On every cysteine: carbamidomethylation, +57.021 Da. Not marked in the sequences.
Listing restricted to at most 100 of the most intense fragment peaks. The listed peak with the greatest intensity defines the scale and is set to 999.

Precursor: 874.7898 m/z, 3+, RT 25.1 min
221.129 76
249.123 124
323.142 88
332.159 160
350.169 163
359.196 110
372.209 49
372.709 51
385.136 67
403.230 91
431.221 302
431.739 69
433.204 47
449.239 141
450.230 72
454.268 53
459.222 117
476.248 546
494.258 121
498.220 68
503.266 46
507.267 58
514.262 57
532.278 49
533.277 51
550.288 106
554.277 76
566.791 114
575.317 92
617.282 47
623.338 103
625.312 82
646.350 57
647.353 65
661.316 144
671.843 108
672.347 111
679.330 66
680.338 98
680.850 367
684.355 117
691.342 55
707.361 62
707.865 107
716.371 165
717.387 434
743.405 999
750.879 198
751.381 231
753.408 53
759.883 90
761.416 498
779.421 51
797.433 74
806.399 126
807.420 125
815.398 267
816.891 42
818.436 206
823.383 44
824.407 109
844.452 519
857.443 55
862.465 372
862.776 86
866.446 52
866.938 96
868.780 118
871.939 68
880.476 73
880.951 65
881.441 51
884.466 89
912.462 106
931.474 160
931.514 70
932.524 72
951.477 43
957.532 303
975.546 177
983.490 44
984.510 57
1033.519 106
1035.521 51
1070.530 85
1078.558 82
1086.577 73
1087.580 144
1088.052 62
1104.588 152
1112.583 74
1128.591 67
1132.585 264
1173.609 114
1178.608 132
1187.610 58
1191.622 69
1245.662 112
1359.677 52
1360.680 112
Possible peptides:
#1 TFTVTEKPEVIDASELTPAVTT(-h2o)YK 0.45
#2 TFTVTEKPEVIDASELTPAVT(-h2o)TYK 0.45
Protein match: Immunoglobulin G-binding protein G (spg, P06654)
Protein's organism: Streptococcus sp.
Annotated peaks under the best match:
ion	m/z
y4	494.258
y7	761.416
y8	862.465
y8^2	431.739
y9	975.546
y10	1104.588
y11	1191.622
y22^2	1187.610
b2	249.123
b3	350.169
b4	449.239
b5	550.288
b6	679.330
b7	807.420
b9	1033.519
b10	1132.585
b10^2	566.791
b11	1245.662
b11^2	623.338
b12	1360.680
b12^2	680.850
b13^2	716.371
b14^2	759.883
b15^2	824.407
b16^2	880.951
b17^2	931.474
y4-18	476.248
y5-18	575.317
y6-18	646.350
y7-18	743.405
y7-18^2	372.209
y8-18	844.452
y9-18	957.532
y10-18	1086.577
y11-18	1173.609
y13-18	1359.677
y13-18^2	680.338
y20-18^2	1078.558
y21-17^2	1128.591
y22-18^2	1178.608
b3-18	332.159
b4-18	431.221
b5-18	532.278
b6-18	661.316
b12-18^2	671.843
b12-17^2	672.347
b13-18^2	707.361
b13-17^2	707.865
b14-18^2	750.879
b14-17^2	751.381
b15-18^2	815.398
b16-18^2	871.939
a2	221.129
precursor-18^3	868.780
internal KPEV	454.268
internal PEVID	554.277

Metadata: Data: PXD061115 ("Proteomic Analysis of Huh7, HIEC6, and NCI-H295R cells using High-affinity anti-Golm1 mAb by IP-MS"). Taxonomy: Homo sapiens. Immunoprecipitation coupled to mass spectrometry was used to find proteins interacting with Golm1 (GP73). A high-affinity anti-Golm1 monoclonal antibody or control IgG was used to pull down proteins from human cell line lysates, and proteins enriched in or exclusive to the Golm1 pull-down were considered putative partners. Experimental condition: strain: NCI-H295R; treatment: control IgG pull-down; extract: immunoprecipitation. The proteins had been digested by trypsin. Which instrument? Bruker Daltonics timsTOF series.